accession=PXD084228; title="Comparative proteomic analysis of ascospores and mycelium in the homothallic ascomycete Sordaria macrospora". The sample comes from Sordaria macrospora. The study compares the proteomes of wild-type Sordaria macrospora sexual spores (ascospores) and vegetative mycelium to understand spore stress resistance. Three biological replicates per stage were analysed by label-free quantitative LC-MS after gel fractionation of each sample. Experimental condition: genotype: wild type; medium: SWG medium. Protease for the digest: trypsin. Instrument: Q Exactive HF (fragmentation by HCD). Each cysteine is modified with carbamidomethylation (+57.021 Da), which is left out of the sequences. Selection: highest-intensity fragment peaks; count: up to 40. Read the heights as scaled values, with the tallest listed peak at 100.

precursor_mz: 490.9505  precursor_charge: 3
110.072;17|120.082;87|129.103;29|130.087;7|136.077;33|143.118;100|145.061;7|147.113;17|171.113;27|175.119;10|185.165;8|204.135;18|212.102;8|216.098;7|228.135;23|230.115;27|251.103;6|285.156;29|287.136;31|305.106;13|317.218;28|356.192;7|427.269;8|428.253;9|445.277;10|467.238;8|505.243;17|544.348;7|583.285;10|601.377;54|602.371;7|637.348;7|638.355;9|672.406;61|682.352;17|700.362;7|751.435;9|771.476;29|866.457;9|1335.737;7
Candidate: GLGSSGAAVVAGVQLGK
ID confidence: almost certain, 99%
Chemical formula: C63H111N19O21; Theoretical neutral mass: 1469.8202 Da; Bond coverage: 10 of 16; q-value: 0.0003; Protein's organism: Sordaria macrospora; Order taken from the database: G1-L2, S4-V9
Peaks accounted for: 147.113 is y1 | 204.135 is y2 | 317.218 is y3 | 445.277 is y4 | 544.348 is y5 | 601.377 is y6 | 672.406 is y7 | 771.476 is y8 | 171.113 is b2 | 228.135 is b3 | 700.362 is b9 | 129.103 is y1-H2O | 130.087 is y1-NH3 | 428.253 is y4-NH3 | 427.269 is y9-NH3^2 | 583.285 is b8-H2O | 682.352 is b9-H2O | 143.118 is a2 | 145.061 is int. GS | 216.098 is int. SGA | 285.156 is int. GVQ | 287.136 is int. SGAA | 356.192 is int. AGVQ